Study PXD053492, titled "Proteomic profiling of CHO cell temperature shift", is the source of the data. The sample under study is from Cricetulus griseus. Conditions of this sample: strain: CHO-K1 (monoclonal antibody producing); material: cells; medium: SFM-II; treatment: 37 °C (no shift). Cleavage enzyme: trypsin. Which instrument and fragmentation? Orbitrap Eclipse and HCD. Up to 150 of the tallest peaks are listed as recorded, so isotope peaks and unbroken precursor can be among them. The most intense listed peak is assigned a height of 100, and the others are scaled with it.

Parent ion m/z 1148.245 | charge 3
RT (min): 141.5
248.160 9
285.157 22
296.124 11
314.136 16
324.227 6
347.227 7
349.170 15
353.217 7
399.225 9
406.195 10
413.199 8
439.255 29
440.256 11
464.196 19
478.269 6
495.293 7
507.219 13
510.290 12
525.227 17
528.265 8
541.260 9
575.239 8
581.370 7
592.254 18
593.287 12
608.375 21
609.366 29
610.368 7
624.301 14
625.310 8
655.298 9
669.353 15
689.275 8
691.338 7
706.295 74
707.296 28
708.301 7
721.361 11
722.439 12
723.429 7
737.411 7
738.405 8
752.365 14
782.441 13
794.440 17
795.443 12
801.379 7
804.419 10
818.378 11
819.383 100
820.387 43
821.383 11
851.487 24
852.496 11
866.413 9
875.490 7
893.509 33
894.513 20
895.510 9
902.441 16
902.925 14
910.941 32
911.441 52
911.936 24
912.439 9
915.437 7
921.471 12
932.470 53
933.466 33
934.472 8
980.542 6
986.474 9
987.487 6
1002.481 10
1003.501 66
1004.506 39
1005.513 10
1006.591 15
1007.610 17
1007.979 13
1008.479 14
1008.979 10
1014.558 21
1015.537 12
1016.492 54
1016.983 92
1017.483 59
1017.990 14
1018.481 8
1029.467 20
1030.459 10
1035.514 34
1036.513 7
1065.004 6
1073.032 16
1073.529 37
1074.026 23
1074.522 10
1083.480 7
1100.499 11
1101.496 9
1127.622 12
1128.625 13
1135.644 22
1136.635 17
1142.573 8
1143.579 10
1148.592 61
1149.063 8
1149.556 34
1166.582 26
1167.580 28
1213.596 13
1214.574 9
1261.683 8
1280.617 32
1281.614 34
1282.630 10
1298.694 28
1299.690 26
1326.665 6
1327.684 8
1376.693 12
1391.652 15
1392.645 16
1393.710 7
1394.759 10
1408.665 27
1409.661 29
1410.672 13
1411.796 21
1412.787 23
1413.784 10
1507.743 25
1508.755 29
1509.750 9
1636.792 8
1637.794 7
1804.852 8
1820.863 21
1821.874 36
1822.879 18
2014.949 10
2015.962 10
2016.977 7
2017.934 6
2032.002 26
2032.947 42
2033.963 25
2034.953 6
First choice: GVQPLLDAVLEYLPNPSEVQNYAILNQDDSK (99%)
Intensity explained: 64% | Cleavages seen: 22 of 30 | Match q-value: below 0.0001 | From protein: Elongation factor G, mitochondrial (Gfm1, G3I518) | Position in protein: 306-336 | Species: Cricetulus griseus
Ions assigned:
b(3) 285.157
int. PSE-H2O 296.124
int. PSE 314.136
int. PLL 324.227
y(3) 349.170
int. LDAV 399.225
int. LEY 406.195
int. PLLD 439.255
int. PLLD 13C 440.256
y(4) 464.196
b(5)-NH3 478.269
b(5) 495.293
int. PLLDA 510.290
int. PNPSE 525.227
int. PSEVQ 541.260
y(5)-NH3 575.239
y(5) 592.254
b(6) 608.375
int. PNPSEV 624.301
int. PNPSEV 13C 625.310
y(6)-NH3 689.275
y(6) 706.295
y(6) 13C 707.296
y(6) 13C2 708.301
b(8) 794.440
b(8) 13C 795.443
y(7)-H2O 801.379
y(7) 819.383
y(7) 13C 820.387
y(7) 13C2 821.383
b(9)-H2O 875.490
b(9) 893.509
b(9) 13C 894.513
b(9) 13C2 895.510
y(16)-NH3++ 902.441
y(16)++ 910.941
y(16)++ 13C 911.441
y(16)++ 13C2 911.936
y(16)++ 13C3 912.439
y(8)-NH3 915.437
y(8) 932.470
y(8) 13C 933.466
y(8) 13C2 934.472
y(9)-NH3 986.474
y(9) 1003.501
y(9) 13C 1004.506
y(9) 13C2 1005.513
b(10) 1006.591
y(18)-NH3++ 1007.979
y(18)-NH3++ 13C 1008.479
y(18)-NH3++ 13C2 1008.979
y(18)++ 1016.492
y(19)++ 1073.032
y(19)++ 13C 1073.529
y(19)++ 13C2 1074.026
y(19)++ 13C3 1074.522
b(11) 1135.644
precursor-NH3+++ 1142.573
y(10) 1166.582
y(10) 13C 1167.580
y(11) 1280.617
y(11) 13C 1281.614
b(12) 1298.694
b(12) 13C 1299.690
y(12)-NH3 1391.652
y(12)-NH3 13C 1392.645
b(13)-NH3 1394.759
y(12) 1408.665
y(25)-NH3++ 1409.661
b(13) 1411.796
b(13) 13C 1412.787
b(13) 13C2 1413.784
y(13) 1507.743
y(13) 13C 1508.755
y(13) 13C2 1509.750
y(14) 1636.792
y(14) 13C 1637.794
y(16) 1820.863
y(16) 13C 1821.874
y(16) 13C2 1822.879
y(18)-NH3 2014.949
y(18)-NH3 13C 2015.962
y(18)-NH3 13C2 2016.977
y(18) 2032.002